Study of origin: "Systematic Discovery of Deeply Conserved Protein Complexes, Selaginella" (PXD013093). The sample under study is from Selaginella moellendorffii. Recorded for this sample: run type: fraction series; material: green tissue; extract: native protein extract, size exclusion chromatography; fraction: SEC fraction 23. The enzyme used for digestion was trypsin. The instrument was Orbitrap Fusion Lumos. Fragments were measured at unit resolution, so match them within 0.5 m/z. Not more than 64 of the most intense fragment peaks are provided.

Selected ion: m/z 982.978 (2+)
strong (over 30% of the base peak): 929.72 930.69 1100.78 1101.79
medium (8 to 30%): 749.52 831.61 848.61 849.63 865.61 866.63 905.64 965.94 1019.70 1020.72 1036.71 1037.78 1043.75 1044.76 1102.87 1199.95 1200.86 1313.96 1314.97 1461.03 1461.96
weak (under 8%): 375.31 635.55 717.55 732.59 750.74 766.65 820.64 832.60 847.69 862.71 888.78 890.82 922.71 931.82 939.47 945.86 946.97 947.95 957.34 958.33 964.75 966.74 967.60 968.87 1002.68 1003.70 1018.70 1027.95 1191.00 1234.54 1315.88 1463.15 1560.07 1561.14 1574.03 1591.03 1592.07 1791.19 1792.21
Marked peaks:
y3 +TVR: 375.31
y6 +NEV: 717.55
y7 +D: 832.60
y8 +P: 929.72
y9 +N: 1043.75
y10 +G: 1100.78
y11 +V: 1199.95
y12 +N: 1313.96
y13 +F: 1461.03
y14 +V: 1560.07
y16(2+) +GY: 890.82
b7: 766.65
b8 +V: 865.61
b9 +G: 922.71
b10 +N: 1036.71
b15: 1591.03
b17 +TV: 1791.19
b6-NH3: 635.55
b7-NH3: 749.52
b8-H2O: 847.69
b8-NH3: 848.61
b9-NH3: 905.64
b10-H2O: 1018.70
b10-NH3: 1019.70
b15-NH3: 1574.03
b8-NH3 isotope: 849.63
b8 isotope: 866.63
y8 isotope: 930.69
b10-NH3 isotope: 1020.72
b10 isotope: 1037.78
y9 isotope: 1044.76
y10 isotope: 1101.79
y11 isotope: 1200.86
y12 isotope: 1314.97
y13 isotope: 1461.96
y14 isotope: 1561.14
b15 isotope: 1592.07
b17 isotope: 1792.21
Best match: ANGYVFNVGNPDNEVTVR
Posterior probability: 0.99
Not ruled out: nothing close
Modifications: none | Molecular formula: C85H129N25O29 | Explained intensity: 79% | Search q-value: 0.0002 | Stretches of unproven order: A1-N2, G3-Y4, N13-V15, T16-V17